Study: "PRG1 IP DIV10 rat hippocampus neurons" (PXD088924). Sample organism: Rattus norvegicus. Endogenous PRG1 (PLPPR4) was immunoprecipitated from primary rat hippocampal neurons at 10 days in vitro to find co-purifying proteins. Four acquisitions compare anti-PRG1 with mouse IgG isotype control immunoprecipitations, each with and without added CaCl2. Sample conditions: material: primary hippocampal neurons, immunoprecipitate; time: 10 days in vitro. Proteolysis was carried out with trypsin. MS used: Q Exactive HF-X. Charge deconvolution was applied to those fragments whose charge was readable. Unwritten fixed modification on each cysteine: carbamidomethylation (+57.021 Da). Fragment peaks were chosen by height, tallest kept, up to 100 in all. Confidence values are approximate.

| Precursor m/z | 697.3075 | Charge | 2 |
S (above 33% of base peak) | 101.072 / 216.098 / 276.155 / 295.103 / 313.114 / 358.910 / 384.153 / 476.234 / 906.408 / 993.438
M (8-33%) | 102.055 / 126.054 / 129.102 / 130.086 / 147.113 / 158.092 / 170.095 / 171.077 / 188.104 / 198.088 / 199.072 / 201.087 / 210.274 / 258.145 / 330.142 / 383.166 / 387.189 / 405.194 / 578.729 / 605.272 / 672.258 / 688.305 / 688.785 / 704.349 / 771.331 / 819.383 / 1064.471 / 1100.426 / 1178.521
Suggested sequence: QSNASSDVEAEEK [99%]
Modifications: none
Elemental formula: C54H88N16O27
Precursor error: -0.0 ppm
Share of listed intensity explained: 83%
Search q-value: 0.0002
Protein's organism: Rattus norvegicus
Precursor neutral mass: 1392.600 Da
Order taken from the database: Q1-S2
Annotated peaks: 101.07 (a1); 102.06 (Imm-E); 129.10 (y1-H2O); 130.09 (y1-NH3); 147.11 (y1); 188.10 (a2); 198.09 (b2-H2O); 199.07 (b2-NH3); 201.09 (internal-EA); 216.10 (b2); 258.15 (y2-H2O); 276.16 (y2); 313.11 (b3-NH3); 330.14 (b3); 383.17 (b4-H2O); 384.15 (b4-NH3); 387.19 (y3-H2O); 405.19 (y3); 476.23 (y4); 605.27 (y5); 672.26 (b7-H2O); 688.31 (p-H2O++); 688.79 (p-NH3++); 704.35 (y6); 771.33 (b8-H2O); 819.38 (y7); 906.41 (y8); 993.44 (y9); 1064.47 (y10); 1178.52 (y11)